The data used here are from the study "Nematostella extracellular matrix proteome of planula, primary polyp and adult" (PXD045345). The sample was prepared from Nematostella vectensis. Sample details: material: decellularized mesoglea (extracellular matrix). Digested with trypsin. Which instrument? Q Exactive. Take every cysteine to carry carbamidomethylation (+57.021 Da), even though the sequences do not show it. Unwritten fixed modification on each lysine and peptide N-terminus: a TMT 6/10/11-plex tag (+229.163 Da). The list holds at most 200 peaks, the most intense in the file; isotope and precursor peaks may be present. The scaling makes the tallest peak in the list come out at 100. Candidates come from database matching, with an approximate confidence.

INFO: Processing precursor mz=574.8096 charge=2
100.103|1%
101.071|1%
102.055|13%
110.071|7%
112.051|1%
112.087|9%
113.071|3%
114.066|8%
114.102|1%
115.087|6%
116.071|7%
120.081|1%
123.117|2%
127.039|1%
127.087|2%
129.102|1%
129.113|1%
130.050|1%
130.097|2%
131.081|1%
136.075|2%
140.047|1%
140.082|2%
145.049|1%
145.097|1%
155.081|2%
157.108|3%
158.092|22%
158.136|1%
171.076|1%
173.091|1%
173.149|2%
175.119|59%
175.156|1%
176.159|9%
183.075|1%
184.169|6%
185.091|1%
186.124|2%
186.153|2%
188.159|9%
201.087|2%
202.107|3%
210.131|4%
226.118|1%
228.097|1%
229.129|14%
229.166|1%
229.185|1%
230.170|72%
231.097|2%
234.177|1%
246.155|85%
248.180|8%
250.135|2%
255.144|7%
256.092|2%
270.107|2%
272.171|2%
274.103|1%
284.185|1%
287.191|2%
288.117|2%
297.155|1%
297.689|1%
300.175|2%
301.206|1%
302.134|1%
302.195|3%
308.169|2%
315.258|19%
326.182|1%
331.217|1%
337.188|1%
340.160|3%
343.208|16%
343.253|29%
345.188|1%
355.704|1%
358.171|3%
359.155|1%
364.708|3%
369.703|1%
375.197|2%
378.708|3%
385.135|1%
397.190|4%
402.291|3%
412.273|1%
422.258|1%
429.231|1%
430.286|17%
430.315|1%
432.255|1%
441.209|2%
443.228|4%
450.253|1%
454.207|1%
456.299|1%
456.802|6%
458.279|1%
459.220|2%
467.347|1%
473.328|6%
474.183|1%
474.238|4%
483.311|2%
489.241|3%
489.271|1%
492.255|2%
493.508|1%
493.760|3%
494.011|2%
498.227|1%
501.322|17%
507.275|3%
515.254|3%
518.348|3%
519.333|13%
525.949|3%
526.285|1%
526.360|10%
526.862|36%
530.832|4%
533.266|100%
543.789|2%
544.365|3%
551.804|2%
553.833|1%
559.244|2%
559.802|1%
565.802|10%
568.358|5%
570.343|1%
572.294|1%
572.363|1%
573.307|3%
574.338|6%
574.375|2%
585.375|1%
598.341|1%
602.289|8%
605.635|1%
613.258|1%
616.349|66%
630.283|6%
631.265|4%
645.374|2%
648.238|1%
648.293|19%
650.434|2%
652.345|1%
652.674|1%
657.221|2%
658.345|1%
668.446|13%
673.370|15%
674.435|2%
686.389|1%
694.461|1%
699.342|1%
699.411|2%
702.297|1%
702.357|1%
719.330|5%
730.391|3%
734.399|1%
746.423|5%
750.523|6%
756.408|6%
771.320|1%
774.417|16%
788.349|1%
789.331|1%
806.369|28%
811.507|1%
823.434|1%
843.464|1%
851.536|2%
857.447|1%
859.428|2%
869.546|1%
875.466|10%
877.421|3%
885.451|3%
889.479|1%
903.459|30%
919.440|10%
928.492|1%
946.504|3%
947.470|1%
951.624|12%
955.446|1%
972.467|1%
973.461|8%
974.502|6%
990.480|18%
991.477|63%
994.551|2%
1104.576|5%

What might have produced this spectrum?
{"LSADGTEAR": "confident, 99%"}

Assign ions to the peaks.
m/z 102.055: imm E
m/z 112.087: imm R-17
m/z 129.113: imm R
m/z 157.108: y1-18
m/z 158.092: y1-17
m/z 173.091: internal EA-28
m/z 175.119: y1
m/z 183.075: internal EA-18
m/z 201.087: internal EA
m/z 229.129: y2-17
m/z 230.170: whole tag
m/z 231.097: internal TE
m/z 246.155: y2
m/z 256.092: internal SAD-18
m/z 270.107: internal GTE-18
m/z 274.103: internal SAD
m/z 288.117: internal GTE
m/z 302.134: internal TEA
m/z 315.258: a1
m/z 343.253: b1
m/z 358.171: y3-17
m/z 359.155: internal GTEA
m/z 375.197: y3
m/z 402.291: a2
m/z 412.273: b2-18
m/z 430.286: b2
m/z 459.220: y4-17
m/z 473.328: a3
m/z 483.311: b3-18
m/z 501.322: b3
m/z 515.254: y5-18
m/z 533.266: y5
m/z 565.802: parent-18^2+
m/z 598.341: b4-18
m/z 616.349: b4
m/z 630.283: y6-18
m/z 631.265: y6-17
m/z 645.374: a5
m/z 648.293: y6
m/z 673.370: b5
m/z 702.297: y7-17
m/z 719.330: y7
m/z 746.423: a6
m/z 756.408: b6-18
m/z 774.417: b6
m/z 788.349: y8-18
m/z 789.331: y8-17
m/z 806.369: y8
m/z 875.466: a7
m/z 885.451: b7-18
m/z 903.459: b7
m/z 946.504: a8
m/z 974.502: b8

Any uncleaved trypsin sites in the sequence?
Zero missed sites.

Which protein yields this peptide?
ZU5 domain-containing protein (NEMVEDRAFT_v1g92223, A7RSW5), residues 358 to 366; it is shared, with other genes numbering 1.